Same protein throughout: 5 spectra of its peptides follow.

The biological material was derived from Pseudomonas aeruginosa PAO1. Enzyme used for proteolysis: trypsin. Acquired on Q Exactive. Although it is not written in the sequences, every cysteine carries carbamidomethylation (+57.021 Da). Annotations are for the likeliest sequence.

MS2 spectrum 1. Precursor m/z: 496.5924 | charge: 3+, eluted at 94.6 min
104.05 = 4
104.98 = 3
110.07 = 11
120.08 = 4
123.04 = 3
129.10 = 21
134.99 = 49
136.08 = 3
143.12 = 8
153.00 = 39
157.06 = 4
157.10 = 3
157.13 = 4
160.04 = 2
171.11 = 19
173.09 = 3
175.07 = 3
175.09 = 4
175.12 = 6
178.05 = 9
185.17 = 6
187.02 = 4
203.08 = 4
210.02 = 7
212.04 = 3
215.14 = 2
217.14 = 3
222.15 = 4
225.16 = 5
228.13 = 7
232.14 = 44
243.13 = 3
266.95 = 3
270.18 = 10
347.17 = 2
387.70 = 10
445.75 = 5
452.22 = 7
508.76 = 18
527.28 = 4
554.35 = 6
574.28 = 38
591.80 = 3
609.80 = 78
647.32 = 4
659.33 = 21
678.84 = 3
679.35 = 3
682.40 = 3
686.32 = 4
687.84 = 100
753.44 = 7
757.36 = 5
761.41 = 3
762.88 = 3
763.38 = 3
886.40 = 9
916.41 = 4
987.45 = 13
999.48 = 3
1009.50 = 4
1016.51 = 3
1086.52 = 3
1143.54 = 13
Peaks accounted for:
y1 +R 175.12
y2 +G 232.14
y3 +D 347.17
y7++ 387.70
y8++ +E 452.22
y9 +I 1016.51
y9++ 508.76
y10++ +M 574.28
y11++ +A 609.80
y12++ +V 659.33
y13++ +G 687.84
b2 +IG 171.11
b3 +V 270.18
y4-H2O++ 243.13
y6-NH3 686.32
y7-NH3 757.36
y8-NH3 886.40
y9-NH3 999.48
y13-H2O++ 678.84
a2 143.12
int(GV-CO) 129.10
int(GV) 157.10
int(AM-CO) 175.09
int(AM) 203.08
int(GVA) 228.13
imm M 104.05
What it could be:
1) IGVAMIEAAERDGR [firm]

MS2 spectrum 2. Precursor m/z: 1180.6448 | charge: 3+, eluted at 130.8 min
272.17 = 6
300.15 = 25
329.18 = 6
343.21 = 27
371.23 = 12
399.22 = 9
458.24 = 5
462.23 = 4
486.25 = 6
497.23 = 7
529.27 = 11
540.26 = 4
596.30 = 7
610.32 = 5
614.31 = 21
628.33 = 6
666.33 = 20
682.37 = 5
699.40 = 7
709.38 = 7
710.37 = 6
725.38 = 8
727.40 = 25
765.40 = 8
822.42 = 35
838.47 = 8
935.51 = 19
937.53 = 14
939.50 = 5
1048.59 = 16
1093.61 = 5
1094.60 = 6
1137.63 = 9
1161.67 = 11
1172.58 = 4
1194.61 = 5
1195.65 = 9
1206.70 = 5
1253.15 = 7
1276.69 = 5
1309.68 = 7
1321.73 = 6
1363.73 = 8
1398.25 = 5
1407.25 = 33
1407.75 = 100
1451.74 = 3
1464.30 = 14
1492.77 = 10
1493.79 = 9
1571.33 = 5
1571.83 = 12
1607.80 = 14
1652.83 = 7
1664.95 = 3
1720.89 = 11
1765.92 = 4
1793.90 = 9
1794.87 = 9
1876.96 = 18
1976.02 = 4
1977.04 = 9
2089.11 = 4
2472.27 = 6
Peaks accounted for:
y2 +PR 272.17
y3 +A 343.21
y4 +D 458.24
y5 +A 529.27
y6 +H 666.33
y7 +V 765.40
y8 +G 822.42
y9 +L 935.51
y10 +L 1048.59
y11 +I 1161.67
y12 +D 1276.69
y13 +S 1363.73
y13++ 682.37
y14 +E 1492.77
y15 +D 1607.80
y16 +I 1720.89
y18 +GV 1876.96
y19 +V 1976.02
y20 +L 2089.11
y22++ +GK 1137.63
y27++ 1407.25
y30++ +SQL 1571.33
b3 +LAD 300.15
b4 +V 399.22
b5 +S 486.25
b6 +Q 614.31
b7 +L 727.40
y27-H2O++ 1398.25
b6-H2O 596.30
b7-H2O 709.38
b7-NH3 710.37
a4 371.23
a7 699.40
int(SQL) 329.18
int(PVLDD) 540.26
y27++ isotope 1407.75
y30++ isotope 1571.83
y19 isotope 1977.04
What it could be:
1) LADVSQLPVLDDGKLVGVIDESDILLGVHADAPR [good]

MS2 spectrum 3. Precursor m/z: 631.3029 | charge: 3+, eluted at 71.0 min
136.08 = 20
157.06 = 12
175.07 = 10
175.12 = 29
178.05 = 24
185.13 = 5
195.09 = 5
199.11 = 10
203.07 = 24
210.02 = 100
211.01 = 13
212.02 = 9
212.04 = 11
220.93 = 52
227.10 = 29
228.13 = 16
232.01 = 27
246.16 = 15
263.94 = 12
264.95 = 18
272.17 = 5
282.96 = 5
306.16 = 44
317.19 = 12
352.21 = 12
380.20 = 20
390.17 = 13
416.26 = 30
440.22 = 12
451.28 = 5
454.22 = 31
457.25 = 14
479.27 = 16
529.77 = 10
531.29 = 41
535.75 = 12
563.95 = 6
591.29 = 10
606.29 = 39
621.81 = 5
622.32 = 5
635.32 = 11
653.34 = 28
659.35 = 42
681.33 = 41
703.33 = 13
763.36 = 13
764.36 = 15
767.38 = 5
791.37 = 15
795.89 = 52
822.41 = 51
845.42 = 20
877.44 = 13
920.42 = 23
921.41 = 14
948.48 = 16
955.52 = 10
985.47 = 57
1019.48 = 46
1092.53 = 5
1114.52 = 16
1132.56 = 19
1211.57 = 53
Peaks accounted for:
y1 +R 175.12
y2 +A 246.16
y3 +A 317.19
y4 +V 416.26
y5 +D 531.29
y6 +Q 659.35
y7 +Y 822.41
y8 +Y 985.47
y9 +E 1114.52
y10 +P 1211.57
y10++ 606.29
y12++ +GH 703.33
y13++ +K 767.38
y14++ +G 795.89
y15++ +V 845.42
y15+++ 563.95
b2 +SD 203.07
b7 681.33
b9++ +PE 454.22
b10++ +Y 535.75
a2 175.07
a7 653.34
int(GH) 195.09
int(PE-CO) 199.11
int(PE) 227.10
int(GKGH) 380.20
int(PEY) 390.17
imm Y 136.08
What it could be:
1) SDVGKGHPEYYQDVAAR [firm]

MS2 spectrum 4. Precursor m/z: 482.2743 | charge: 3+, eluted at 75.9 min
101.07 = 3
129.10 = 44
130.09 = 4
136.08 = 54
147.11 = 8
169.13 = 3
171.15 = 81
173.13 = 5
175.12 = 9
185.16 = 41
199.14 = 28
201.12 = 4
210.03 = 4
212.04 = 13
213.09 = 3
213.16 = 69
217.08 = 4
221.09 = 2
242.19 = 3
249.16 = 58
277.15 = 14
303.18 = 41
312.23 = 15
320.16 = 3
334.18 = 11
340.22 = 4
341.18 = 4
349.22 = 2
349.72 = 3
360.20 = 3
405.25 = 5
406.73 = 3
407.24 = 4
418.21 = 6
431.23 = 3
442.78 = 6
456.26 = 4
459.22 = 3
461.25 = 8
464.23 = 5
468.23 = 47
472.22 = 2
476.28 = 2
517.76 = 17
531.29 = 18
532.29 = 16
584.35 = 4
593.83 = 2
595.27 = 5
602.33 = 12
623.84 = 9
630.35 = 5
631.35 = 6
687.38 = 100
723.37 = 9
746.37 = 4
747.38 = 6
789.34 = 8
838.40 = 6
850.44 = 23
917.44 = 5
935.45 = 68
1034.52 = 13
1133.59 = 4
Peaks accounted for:
y1 +K 147.11
y4 +STE 464.23
y5 +M 595.27
y6 +K 723.37
y7 +D 838.40
y8 +P 935.45
y8++ 468.23
y9 +V 1034.52
y9++ 517.76
y10 +V 1133.59
y11++ +L 623.84
b2 +VV 199.14
b3 +L 312.23
y1-H2O 129.10
y1-NH3 130.09
y8-H2O 917.44
y8-H2O++ 459.22
a2 171.15
p-H2O+++ 476.28
int(PDK) 341.18
int(PDKM) 472.22
What it could be:
1) VVLVVPDKMSTEK [firm]
Another precursor seems to contribute: GRIEKLDVASQAR/3 at m/z 481.61, with y1 175.12, b4 456.26, y4 461.25, y5 532.29, b5 584.35, y6 631.35

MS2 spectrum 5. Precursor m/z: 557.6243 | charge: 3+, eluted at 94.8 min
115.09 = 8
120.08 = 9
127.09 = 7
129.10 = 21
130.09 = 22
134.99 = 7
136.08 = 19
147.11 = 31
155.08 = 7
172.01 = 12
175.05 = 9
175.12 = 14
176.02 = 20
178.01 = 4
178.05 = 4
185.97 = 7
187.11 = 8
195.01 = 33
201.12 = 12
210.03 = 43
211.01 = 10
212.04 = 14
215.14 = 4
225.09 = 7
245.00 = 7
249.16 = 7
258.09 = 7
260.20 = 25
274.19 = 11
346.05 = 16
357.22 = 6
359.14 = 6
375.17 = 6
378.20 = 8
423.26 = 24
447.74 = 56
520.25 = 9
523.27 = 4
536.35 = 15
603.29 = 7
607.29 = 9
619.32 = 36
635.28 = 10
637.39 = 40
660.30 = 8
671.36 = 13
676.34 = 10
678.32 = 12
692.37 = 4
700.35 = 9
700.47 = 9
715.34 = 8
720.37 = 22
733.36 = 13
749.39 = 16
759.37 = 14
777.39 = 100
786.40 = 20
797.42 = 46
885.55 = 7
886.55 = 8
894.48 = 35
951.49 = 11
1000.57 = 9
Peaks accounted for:
y1 +K 147.11
y2 +L 260.20
y3 +Y 423.26
y4 +L 536.35
y5 +T 637.39
y6 +C 797.42
y7 +P 894.48
y7++ 447.74
y8 +G 951.49
y13++ 786.40
b2 +VT 201.12
b3 +R 357.22
b5 +FD 619.32
b6 +T 720.37
b7 +G 777.39
y1-H2O 129.10
y1-NH3 130.09
b7-H2O 759.37
a6 692.37
a7 749.39
int(GP-CO) 127.09
int(GP) 155.08
int(TL) 215.14
int(PC) 258.09
int(PCT) 359.14
int(CTL) 375.17
int(TLY) 378.20
int(TRFD) 520.25
int(PCTLY) 635.28
imm F 120.08
imm Y 136.08
What it could be:
1) VTRFDTGPCTLYLK [firm]

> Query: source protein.
Cysteine synthase B (PA0399, Q9I6A1).

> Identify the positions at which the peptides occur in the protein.
VTRFDTGPCTLYLK (21-34), IGVAMIEAAERDGR (48-61), VVLVVPDKMSTEK (91-103), SDVGKGHPEYYQDVAAR (119-135), LADVSQLPVLDDGKLVGVIDESDILLGVHADAPR (363-396).

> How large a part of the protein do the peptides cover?
The protein has 457 residues and they cover 92 of them (20%).